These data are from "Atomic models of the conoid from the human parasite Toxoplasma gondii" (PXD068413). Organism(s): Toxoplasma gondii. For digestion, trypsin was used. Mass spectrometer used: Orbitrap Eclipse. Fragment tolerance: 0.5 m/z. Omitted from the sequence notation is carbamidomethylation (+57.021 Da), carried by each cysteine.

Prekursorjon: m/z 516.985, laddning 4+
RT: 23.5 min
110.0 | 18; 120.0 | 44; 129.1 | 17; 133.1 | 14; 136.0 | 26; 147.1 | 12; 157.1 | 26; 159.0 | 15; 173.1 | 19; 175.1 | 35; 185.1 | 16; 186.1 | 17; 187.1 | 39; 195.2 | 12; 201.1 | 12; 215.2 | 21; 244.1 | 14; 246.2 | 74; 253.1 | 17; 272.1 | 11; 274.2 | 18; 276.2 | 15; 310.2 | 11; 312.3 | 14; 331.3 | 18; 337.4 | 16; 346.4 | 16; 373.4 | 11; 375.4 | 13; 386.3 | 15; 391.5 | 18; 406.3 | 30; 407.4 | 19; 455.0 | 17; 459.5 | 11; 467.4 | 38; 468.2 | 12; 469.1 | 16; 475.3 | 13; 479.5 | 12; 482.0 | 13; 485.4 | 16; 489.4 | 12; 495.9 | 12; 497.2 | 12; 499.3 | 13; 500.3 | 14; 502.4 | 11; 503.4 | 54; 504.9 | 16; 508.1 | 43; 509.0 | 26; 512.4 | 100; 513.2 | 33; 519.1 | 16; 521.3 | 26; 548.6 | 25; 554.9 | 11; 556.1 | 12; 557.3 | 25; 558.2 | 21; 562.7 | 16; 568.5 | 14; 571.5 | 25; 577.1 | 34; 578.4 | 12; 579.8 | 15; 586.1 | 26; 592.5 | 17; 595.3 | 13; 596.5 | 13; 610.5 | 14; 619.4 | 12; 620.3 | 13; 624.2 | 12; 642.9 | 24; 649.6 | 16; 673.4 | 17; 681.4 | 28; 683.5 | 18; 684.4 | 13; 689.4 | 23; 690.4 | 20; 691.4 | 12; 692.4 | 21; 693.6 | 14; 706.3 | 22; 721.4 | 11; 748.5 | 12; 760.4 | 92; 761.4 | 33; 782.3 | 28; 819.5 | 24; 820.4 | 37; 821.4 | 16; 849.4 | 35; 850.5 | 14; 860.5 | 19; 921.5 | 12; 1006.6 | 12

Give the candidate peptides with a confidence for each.
HGGDRPASSASFLTCDGSSR
Assignment confidence: 99%

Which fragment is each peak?
120.0 (imm F), 195.2 (b(2)+), 331.3 (y(3)-H2O+), 346.4 (b(7)++), 406.3 (y(4)+), 469.1 (b(10)++), 503.4 (b(11)-H2O++), 512.4 (b(11)++), 521.3 (y(5)+), 586.1 (b(12)++), 673.4 (b(7)-H2O+), 681.4 (y(6)+), 760.4 (b(8)-H2O+), 761.4 (b(8)-H2O+ M+1), 782.3 (y(7)+)

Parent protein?
Slc30a2 protein (TGME49_251630, S8EW32), residues 319 to 338.

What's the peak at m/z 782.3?
The signal at m/z 782.3 corresponds to y(7)+, namely the last 7 residues (TCDGSSR), charge 1+.